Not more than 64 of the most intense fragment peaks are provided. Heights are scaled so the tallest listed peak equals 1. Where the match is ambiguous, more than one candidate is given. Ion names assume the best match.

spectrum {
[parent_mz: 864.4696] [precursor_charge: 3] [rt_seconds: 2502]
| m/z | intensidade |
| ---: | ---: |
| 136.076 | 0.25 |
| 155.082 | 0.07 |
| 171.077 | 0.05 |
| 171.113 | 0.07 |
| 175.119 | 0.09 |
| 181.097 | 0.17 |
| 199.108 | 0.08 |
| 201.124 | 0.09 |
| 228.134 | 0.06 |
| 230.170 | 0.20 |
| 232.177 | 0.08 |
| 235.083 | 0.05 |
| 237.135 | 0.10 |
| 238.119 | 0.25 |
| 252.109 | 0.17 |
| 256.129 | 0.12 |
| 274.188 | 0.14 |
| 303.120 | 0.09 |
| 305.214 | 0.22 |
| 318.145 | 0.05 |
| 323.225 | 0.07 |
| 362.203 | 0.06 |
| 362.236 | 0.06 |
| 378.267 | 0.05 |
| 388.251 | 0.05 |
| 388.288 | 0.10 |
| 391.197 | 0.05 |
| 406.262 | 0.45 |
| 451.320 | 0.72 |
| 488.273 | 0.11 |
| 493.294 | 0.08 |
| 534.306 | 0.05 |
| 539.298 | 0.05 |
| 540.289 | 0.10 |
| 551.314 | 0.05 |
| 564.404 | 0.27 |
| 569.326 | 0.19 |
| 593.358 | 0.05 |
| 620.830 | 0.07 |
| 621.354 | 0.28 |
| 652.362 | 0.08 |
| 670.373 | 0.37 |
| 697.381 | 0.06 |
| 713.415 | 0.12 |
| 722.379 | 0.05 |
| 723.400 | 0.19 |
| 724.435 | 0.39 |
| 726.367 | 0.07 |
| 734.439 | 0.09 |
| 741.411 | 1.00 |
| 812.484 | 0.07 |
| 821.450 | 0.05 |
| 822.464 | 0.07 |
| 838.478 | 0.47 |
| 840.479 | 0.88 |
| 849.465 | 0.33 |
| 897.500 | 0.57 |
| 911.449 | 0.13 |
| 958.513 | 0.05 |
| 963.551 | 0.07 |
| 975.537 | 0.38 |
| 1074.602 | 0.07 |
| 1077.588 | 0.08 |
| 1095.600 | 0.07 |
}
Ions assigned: 741.411 is b4 | 840.479 is b5 | 451.320 is y1 | 897.500 is b6 | 838.478 is y4 | 406.262 is b1 | 724.435 is y3 | 975.537 is y5 | 670.373 is b3 | 564.404 is y2 | 238.119 is int GPT-H2O | 136.076 is imm Y | 305.214 is tag ion | 569.326 is b2 | 723.400 is b4-H2O | 252.109 is int HN | 181.097 is int PT-H2O | 713.415 is a4 | 256.129 is int GPT | 488.273 is y5++ | 237.135 is int VH | 199.108 is int PT | 652.362 is b3-H2O | 1077.588 is b8-H2O | 812.484 is a5 | 155.082 is int GP | 1095.600 is b8 | 1074.602 is y6 | 171.113 is int AV | 822.464 is b5-H2O | 228.134 is int AVG | 378.267 is a1 | 551.314 is b2-H2O | 958.513 is y5-NH3 | 821.450 is y4-NH3
Leading candidate: [TMTpro]-TYTAVGPTYSTAVHNC[Carbamidomethyl]LK[TMTpro], probability 90%
Elemental formula: C103[13C]14H185N25[15N]4O34S
Calculated mass: 2590.3711 Da
Cleavages seen: 13 of 17
Source protein: Dual specificity calcium/calmodulin-dependent 3',5'-cyclic nucleotide phosphodiesterase 1B (Pde1b, Q01066)
Location: 141-158
Organism: Rattus norvegicus
Measured neutral mass: 2590.387 Da
Order not shown by the fragments: P7-T8, Y9-A12

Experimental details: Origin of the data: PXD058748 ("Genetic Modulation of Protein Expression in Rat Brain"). The sample was sourced from Rattus norvegicus. Sample details: material: whole brain. The proteins were cleaved with trypsin. Tandem mass spectra were obtained on Orbitrap Fusion by means of HCD fragmentation.